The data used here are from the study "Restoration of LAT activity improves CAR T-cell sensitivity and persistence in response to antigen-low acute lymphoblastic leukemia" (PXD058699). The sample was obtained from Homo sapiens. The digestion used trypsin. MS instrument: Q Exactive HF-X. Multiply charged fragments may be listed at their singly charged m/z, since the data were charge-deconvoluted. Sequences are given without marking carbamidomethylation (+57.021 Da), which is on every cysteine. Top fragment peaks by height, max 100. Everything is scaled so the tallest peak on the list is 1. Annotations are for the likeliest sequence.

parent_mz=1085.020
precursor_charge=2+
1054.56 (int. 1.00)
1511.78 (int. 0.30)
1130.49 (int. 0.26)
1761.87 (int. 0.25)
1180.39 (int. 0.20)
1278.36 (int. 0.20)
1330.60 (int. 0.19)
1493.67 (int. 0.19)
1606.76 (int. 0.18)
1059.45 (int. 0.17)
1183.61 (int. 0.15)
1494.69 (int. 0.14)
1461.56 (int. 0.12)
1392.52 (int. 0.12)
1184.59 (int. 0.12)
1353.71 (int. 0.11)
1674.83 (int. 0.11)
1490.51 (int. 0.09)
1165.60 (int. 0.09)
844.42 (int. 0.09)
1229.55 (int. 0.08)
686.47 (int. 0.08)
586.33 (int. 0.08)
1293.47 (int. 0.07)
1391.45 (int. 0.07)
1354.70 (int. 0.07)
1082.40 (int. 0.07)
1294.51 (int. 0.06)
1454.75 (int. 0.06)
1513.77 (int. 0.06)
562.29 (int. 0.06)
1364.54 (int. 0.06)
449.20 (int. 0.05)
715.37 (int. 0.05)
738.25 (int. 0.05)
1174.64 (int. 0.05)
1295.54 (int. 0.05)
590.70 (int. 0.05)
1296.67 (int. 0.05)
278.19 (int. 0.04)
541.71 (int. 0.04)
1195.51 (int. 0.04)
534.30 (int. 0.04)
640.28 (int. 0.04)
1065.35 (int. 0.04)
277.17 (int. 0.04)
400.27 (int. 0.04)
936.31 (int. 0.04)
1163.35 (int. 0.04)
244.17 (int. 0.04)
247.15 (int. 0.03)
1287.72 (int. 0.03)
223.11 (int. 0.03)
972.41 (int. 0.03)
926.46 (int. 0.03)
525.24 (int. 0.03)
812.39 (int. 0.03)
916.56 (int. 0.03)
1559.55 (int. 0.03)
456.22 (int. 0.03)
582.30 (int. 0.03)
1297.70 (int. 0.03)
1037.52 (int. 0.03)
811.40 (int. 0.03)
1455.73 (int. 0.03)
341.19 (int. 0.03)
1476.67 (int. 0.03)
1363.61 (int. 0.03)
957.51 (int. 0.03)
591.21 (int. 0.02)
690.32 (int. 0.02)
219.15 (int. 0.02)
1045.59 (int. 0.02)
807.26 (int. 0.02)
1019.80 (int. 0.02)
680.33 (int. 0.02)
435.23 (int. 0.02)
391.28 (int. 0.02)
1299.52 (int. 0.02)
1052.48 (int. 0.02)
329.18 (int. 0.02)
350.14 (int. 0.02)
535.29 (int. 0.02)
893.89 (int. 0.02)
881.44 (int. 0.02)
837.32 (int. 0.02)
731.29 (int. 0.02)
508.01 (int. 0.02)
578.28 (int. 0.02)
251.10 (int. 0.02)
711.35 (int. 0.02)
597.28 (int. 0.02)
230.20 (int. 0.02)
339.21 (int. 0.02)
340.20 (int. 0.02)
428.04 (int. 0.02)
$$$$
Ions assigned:
  244.17 y2 +PK
  400.27 y3 +R
  586.33 y5 +GE
  715.37 y6 +E
  844.42 y7 +E
  957.51 y8 +L
  1054.56 y9 +P
  1183.61 y10 +E
  1296.67 y11 +L
  1353.71 y12 +G
  1454.75 y13 +T
  1511.78 y14 +G
  1674.83 y15 +Y
  1037.52 y9-NH3
  1165.60 y10-H2O
  329.18 int GTGL
Putative peptide: DLVS(+79.97)YGTGLEPLEEGERPK
Confidence: high, 85%
Mods: phosphorylation on S4
Explained intensity: 33%
Bond coverage: 13 of 18
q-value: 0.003
Protein: G patch domain-containing protein 1 (GPATCH1, Q9BRR8)
Position in protein: 11-29
Organism: Homo sapiens
Residues whose order the peaks leave open: D1-S4, G15-E16, P18-K19